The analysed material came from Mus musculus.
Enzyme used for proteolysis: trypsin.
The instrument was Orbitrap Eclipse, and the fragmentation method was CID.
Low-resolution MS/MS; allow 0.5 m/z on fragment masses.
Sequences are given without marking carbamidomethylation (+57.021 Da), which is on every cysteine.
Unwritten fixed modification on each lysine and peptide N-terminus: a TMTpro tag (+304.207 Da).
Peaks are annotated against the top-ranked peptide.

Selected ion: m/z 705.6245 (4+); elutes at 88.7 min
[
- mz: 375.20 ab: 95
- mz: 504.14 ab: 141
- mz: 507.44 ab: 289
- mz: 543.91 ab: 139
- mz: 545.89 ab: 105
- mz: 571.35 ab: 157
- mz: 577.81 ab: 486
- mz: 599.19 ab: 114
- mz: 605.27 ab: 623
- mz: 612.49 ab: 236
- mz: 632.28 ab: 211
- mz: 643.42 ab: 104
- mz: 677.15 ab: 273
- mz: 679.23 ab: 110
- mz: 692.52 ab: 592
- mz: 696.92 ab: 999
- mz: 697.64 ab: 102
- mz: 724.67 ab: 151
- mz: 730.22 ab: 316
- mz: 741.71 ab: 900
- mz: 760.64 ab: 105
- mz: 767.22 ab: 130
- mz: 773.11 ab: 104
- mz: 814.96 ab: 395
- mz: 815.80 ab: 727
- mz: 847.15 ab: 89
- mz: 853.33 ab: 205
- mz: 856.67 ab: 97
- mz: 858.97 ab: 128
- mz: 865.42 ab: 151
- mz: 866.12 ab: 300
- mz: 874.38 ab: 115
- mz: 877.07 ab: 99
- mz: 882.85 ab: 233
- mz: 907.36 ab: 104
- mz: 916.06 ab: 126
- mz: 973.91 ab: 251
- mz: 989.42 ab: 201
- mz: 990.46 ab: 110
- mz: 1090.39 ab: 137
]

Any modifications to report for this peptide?
None.

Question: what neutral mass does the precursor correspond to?
2818.469 Da, the result of (m/z minus 1.00728) times 4.

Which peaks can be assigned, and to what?
375.20 = y3 +EAR, 504.14 = y4 +E, 632.28 = y5 +Q, 874.38 = y7 +NQ, 989.42 = y8 +D, 1090.39 = y9 +T, 545.89 = y9 2+, 507.44 = b3 2+ +LKY, 612.49 = b5 2+ +PL, 677.15 = b6 2+ +E, 741.71 = b7 2+ +E, 814.96 = b8 2+ +F, 865.42 = b9 2+ +T, 916.06 = b10 2+ +T, 973.91 = b11 2+ +D, 856.67 = b9-H2O 2+, 990.46 = y8 13C

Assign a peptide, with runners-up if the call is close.
LKYPLEEFTTDNQQEEAR [secure, 99%]

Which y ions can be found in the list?
y3, y4, y5, y7, y8 and y9.